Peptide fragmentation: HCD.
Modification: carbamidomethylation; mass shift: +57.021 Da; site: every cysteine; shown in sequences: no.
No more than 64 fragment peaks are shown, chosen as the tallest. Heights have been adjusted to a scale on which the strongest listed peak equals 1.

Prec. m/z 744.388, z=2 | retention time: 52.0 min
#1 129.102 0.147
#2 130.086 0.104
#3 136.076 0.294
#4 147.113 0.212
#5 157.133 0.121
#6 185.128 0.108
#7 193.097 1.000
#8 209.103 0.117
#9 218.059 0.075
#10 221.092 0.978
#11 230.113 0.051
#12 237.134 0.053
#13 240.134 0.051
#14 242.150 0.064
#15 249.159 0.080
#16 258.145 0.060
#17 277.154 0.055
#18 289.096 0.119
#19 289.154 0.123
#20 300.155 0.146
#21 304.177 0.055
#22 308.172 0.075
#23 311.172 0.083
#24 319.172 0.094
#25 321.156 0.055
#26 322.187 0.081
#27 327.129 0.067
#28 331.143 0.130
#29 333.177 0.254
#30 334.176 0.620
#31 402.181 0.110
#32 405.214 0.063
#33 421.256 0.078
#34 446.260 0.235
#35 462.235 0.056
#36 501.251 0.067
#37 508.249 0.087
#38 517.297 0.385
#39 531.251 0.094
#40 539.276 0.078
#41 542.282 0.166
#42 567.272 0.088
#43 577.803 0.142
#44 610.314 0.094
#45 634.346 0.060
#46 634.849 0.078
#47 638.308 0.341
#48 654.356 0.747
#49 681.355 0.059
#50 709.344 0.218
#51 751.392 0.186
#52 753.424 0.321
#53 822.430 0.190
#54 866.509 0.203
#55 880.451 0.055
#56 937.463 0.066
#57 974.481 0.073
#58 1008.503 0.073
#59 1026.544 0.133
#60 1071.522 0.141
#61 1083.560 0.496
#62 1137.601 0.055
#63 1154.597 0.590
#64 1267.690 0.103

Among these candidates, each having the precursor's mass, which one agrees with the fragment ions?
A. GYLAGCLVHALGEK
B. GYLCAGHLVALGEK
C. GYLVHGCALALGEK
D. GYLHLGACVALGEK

Answer: A
Number of matched b and y ions: 18 for A, 11 for B, 10 for C and 10 for D.

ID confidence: 99%
Fragment annotation: 193.097 [a2] | 221.092 [b2] | 654.356 [y6] | 334.176 [b3] | 1154.597 [y11] | 1083.560 [y10] | 517.297 [y5] | 753.424 [y7] | 136.076 [imm Y] | 333.177 [y3] | 446.260 [y4] | 147.113 [y1] | 866.509 [y8] | 542.282 [y10 2+] | 129.102 [y1-H2O] | 300.155 [int. LGE] | 577.803 [y11 2+] | 1026.544 [y9] | 331.143 [int. GCL] | 157.133 [int. LA-CO] | 289.096 [int. AGC] | 209.103 [int. HA] | 402.181 [int. LAGC] | 185.128 [int. LA] | 130.086 [y1-NH3] | 1267.690 [y12] | 322.187 [int. HAL] | 249.159 [int. YL-CO] | 421.256 [int. LVHA] | 634.849 [y12 2+ 13C] | 218.059 [int. GC] | 308.172 [int. VHA] | 242.150 [int. LAG] | 405.214 [b4] | 258.145 [y2-H2O] | 634.346 [y12 2+] | 462.235 [b5] | 277.154 [int. YL] | 237.134 [int. VH]